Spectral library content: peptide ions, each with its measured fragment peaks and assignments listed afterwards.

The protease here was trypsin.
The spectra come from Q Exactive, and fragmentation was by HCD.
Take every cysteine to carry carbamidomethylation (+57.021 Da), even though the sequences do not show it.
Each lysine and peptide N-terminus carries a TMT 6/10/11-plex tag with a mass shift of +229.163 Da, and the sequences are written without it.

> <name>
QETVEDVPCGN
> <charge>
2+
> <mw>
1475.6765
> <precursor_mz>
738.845
115.087 = 213
133.043 = 69 [imm(C(cam))]
167.082 = 46
173.149 = 85
176.159 = 64
186.153 = 56
187.053 = 35
188.159 = 50
190.707 = 36
203.184 = 37
212.919 = 34
216.875 = 37
218.059 = 214 [int(CG)]
223.351 = 35
224.103 = 83
230.095 = 354 [int(PC-CO)]
230.170 = 924 [tag ion]
239.106 = 43
247.196 = 60
258.090 = 426 [int(PC)]
273.212 = 59
302.585 = 37
315.110 = 41 [int(PCG)]
330.233 = 211 [a1]
332.101 = 64 [y3-H2O]
333.086 = 76 [y3-NH3]
350.112 = 319 [y3]
358.228 = 487 [b1]
376.275 = 160
389.273 = 38
407.352 = 35
407.733 = 37
415.474 = 40
430.139 = 155 [y4-NH3]
433.297 = 69
447.165 = 320 [y4]
456.429 = 40
459.276 = 43 [a2]
459.524 = 38
487.271 = 222 [b2]
505.297 = 133
546.345 = 52
560.324 = 62 [a3]
570.307 = 63 [b3-H2O]
588.318 = 306 [b3]
606.345 = 44
633.203 = 47
659.394 = 61 [a4]
661.635 = 51
677.645 = 43
687.387 = 192 [b4]
696.122 = 43
707.526 = 46
721.563 = 46
804.310 = 53
816.431 = 161 [b5]
859.470 = 74
916.176 = 51
931.456 = 1000 [b6]
951.720 = 51
1002.224 = 53
1020.493 = 52
1113.860 = 52
1435.389 = 51
Probability: 99%